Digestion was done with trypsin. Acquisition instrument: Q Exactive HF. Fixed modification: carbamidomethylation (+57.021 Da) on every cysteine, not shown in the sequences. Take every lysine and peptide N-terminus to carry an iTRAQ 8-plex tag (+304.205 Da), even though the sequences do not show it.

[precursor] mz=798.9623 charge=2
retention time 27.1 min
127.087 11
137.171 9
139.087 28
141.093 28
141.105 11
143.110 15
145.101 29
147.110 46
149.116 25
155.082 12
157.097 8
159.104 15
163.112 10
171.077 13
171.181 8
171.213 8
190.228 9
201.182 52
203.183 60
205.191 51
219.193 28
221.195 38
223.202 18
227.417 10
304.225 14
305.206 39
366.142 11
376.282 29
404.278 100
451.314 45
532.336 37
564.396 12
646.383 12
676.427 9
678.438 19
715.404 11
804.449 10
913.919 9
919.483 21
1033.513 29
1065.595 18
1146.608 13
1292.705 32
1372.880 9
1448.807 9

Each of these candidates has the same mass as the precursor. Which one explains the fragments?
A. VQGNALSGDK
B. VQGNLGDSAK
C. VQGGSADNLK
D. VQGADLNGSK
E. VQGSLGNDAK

VQGGSADNLK, option C. Ion matches (b and y): 5 for A, 5 for B, 11 for C, 5 for D and 5 for E.

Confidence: near certain
What each peak is: a1 = 376.28; b1 = 404.28; y1 = 451.31; b2 = 532.34; y2 = 564.40; b4 = 646.38; y3 = 678.44; b5-18 = 715.40; b6 = 804.45; b7 = 919.48; b8 = 1033.51; y8 = 1065.60; b9 = 1146.61